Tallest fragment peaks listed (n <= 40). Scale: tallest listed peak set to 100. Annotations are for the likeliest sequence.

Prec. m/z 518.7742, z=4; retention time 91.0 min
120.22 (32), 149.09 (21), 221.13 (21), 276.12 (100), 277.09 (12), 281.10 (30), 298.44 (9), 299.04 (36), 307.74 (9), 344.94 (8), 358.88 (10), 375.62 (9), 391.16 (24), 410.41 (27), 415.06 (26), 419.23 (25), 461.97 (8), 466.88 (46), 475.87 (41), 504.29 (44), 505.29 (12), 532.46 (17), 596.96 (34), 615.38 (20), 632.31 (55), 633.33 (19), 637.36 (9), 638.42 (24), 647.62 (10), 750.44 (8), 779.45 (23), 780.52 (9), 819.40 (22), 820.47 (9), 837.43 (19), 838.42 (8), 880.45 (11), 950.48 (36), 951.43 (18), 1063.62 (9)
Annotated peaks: 276.12: y2, 632.31: y5, 466.88: b8-H2O++, 504.29: y4, 475.87: b8++, 950.48: b8, 596.96: b10++, 120.22: F immonium, 419.23: b7++, 638.42: b11-H2O++, 391.16: y3, 779.45: y6, 819.40: b7-H2O, 615.38: y5-NH3, 633.33: y5 isotope, 837.43: b7, 951.43: b8 isotope, 532.46: b9++, 880.45: y7, 647.62: b11++, 780.52: y6 isotope, 637.36: b5, 1063.62: b9, 820.47: b7-H2O isotope, 375.62: b6++, 838.42: b7 isotope, 750.44: b6
First choice: HREDVLSLLETFQLDTR, confident, 99%
Modified residues: none | Molecular formula: C90H146N26O30 | Error: -1.0 ppm | Backbone bonds with an ion: 11 of 16 | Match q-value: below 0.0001 | From protein: Fanconi anemia group D2 protein (FANCD2, Q9BXW9) | Order taken from the database: H1-V5, T16-R17

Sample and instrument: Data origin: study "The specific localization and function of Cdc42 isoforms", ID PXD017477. Species: Homo sapiens. GFP-Trap pull-down from transfected HEK cell lysates, on-bead trypsin/LysC digestion, C18 StageTip desalting; nanoLC C18 50 cm, 100 min gradient, Orbitrap Fusion with HCD and ion-trap MS/MS; Sequest HT/Proteome Discoverer search results (.msf). Sample details: strain: HEK; material: cell lysate; extract: GFP-Trap immunoprecipitation, on-bead trypsin/LysC digest; time: 2 days after transfection. Cleaved with trypsin. The fragmentation method was HCD, and the measurements were made on Orbitrap Fusion. Fragment m/z values are accurate only to about 0.5.